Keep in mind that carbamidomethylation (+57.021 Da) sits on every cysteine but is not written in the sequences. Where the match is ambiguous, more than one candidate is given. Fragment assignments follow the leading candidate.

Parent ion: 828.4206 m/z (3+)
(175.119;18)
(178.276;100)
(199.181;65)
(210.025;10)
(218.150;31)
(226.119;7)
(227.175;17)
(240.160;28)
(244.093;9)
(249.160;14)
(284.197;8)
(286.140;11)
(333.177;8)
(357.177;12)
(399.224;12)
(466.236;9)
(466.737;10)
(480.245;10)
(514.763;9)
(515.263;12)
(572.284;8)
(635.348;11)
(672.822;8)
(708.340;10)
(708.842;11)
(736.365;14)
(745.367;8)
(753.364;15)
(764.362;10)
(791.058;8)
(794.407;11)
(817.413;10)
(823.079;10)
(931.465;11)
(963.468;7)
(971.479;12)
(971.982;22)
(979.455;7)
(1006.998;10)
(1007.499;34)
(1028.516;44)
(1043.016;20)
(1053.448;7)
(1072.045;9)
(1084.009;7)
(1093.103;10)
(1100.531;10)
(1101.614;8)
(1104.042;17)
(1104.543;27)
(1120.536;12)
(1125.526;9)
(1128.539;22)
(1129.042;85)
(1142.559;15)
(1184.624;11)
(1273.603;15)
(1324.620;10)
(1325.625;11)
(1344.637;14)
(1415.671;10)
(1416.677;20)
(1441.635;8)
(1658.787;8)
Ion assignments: y1 175.12, a2 199.18, b2 227.18, GDA internal 244.09, b3 284.20, IGD internal 286.14, IGDA internal 357.18, b4 399.22, y17-NH3++ 963.47, y17++ 971.98, y18++ 1007.50, y19++ 1043.02, y20++ 1100.53, y21-NH3++ 1120.54, y21++ 1129.04, y10 1184.62
Best candidate: LIGDAAKN[+0.9840]QAAMNPHNTVFDAKR, probability 40%; LIGDAAKNQ[+0.9840]AAMNPHNTVFDAKR, probability 25%; LIGDAAKNQAAMN[+0.9840]PHNTVFDAKR, probability 20%; something unlisted, probability 15%
These differ only in where the modification sits.
Precursor neutral mass: 2482.240 Da

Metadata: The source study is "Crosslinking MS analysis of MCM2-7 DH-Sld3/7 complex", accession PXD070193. Sampled organism(s): Saccharomyces cerevisiae. Experimental condition: run type: fraction series; material: purified MCM2-7 double hexamer-Sld3/Sld7 protein complex; treatment: BS3 crosslinking; dose: 5 mM BS3; extract: tryptic peptides, size exclusion enriched crosslinked peptides; fraction: SEC fraction 8. The proteins were cleaved with trypsin. Tandem mass spectra were obtained on Orbitrap Fusion Lumos.